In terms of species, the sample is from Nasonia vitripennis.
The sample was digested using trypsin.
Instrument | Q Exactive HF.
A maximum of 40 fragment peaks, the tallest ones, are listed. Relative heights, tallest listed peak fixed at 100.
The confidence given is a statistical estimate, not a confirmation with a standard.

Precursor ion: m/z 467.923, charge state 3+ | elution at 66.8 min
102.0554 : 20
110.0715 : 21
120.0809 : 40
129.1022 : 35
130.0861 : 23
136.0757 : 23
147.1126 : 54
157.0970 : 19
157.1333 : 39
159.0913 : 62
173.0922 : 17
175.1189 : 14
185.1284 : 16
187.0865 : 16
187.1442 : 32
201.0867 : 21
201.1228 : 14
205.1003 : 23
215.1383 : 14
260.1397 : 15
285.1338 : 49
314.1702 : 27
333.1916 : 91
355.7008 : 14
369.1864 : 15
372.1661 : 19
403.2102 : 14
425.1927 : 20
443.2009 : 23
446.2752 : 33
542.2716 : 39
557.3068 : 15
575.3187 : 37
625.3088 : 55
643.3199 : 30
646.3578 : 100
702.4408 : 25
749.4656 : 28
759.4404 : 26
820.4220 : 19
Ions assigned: imm E (102.0554), imm H (110.0715), imm F (120.0809), y1-H2O (129.1022), y1-NH3 (130.0861), y1 (147.1126), internal-LA-CO (157.1333), imm W (159.0913), internal-AE-CO (173.0922), internal-LA (185.1284), internal-TL-CO (187.1442), internal-AE (201.0867), internal-VT (201.1228), internal-TL (215.1383), b2 (285.1338), internal-LAE (314.1702), y2 (333.1916), b3 (372.1661), b4-H2O (425.1927), b4 (443.2009), y3 (446.2752), b5 (542.2716), y4-H2O (557.3068), y4 (575.3187), b6-H2O (625.3088), b6 (643.3199), y5 (646.3578), y6 (759.4404)
Candidate peptides: {"FHSAVTLAEIWK": "high, 99%"}
Mods: none
Calculated monoisotopic mass: 1400.7452 Da
Intensity explained: 81%
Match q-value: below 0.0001
Neutral mass: 1400.747 Da
Residues the ladder does not order: F1-H2